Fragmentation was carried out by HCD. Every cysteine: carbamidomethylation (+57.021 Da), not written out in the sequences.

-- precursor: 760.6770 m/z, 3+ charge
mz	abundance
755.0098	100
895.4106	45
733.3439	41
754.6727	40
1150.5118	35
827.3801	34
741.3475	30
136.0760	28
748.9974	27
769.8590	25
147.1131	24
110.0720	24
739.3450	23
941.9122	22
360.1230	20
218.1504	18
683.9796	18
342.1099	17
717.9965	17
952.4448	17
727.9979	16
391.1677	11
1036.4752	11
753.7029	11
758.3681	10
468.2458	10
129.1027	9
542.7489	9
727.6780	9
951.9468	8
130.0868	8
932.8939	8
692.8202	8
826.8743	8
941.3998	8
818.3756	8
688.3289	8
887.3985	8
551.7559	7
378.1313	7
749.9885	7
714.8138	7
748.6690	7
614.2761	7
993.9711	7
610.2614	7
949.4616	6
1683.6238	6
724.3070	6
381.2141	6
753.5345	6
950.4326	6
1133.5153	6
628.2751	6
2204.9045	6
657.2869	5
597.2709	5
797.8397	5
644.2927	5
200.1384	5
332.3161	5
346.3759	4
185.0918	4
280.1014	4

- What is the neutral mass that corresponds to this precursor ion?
  The m/z less the proton mass (1.00728), all multiplied by 3, is 2279.009 Da.

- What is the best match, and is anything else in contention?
  ETM(ox)IHNGPPHNSNFGYSYAK (secure)

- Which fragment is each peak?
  [(755.0098, "p-NH3^3"), (895.4106, "y16^2"), (754.6727, "p-H2O^3"), (1150.5118, "y10"), (741.3475, "y13^2"), (136.0760, "Y immonium"), (769.8590, "y14^2"), (147.1131, "y1"), (110.0720, "H immonium"), (739.3450, "p-CH4SO^3"), (941.9122, "b17-NH3^2"), (360.1230, "b3-H2O"), (218.1504, "y2"), (683.9796, "y18^3"), (952.4448, "y17^2 13C"), (391.1677, "b7-H2O^2"), (1036.4752, "y9"), (468.2458, "y4"), (129.1027, "y1-H2O"), (951.9468, "y17^2"), (130.0868, "y1-NH3"), (692.8202, "y12^2"), (826.8743, "y15^2"), (941.3998, "b17-H2O^2"), (818.3756, "y7-NH3"), (688.3289, "y6"), (378.1313, "b3"), (714.8138, "b13-NH3^2"), (614.2761, "y5-NH3"), (610.2614, "b5-H2O"), (724.3070, "b6-H2O"), (381.2141, "y3"), (628.2751, "b5"), (657.2869, "b12-H2O^2"), (644.2927, "y11^2"), (200.1384, "y2-H2O")]